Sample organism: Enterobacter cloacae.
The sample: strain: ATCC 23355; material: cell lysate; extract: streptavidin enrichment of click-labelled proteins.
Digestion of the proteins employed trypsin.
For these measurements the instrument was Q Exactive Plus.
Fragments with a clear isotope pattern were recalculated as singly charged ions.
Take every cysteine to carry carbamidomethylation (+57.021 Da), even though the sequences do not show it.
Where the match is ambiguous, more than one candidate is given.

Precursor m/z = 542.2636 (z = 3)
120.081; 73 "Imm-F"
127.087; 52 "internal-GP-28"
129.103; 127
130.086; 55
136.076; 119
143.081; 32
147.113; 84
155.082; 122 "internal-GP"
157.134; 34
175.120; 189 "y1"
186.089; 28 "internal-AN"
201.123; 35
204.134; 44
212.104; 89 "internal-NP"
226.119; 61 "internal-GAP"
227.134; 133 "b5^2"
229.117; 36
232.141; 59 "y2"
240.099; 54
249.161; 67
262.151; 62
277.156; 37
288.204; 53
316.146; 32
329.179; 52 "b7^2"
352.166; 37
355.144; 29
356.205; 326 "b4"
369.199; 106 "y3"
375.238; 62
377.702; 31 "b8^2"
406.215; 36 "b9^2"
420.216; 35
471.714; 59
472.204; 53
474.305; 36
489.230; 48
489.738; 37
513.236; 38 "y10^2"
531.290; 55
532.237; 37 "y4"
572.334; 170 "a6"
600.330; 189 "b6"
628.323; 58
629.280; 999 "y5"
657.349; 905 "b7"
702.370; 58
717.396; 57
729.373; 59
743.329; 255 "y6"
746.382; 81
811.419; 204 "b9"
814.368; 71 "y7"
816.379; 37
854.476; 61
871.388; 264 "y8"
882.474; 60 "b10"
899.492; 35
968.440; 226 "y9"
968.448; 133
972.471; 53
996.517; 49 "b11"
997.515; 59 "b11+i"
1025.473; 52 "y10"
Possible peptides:
1. RAGAPFGPGANPM[Dioxidation]HGR	probable
Mods: dioxidation on M13; Elemental formula: C68H105N25O20S; Calculated mass: 1623.7688 Da; Precursor mass error: +0.1 ppm; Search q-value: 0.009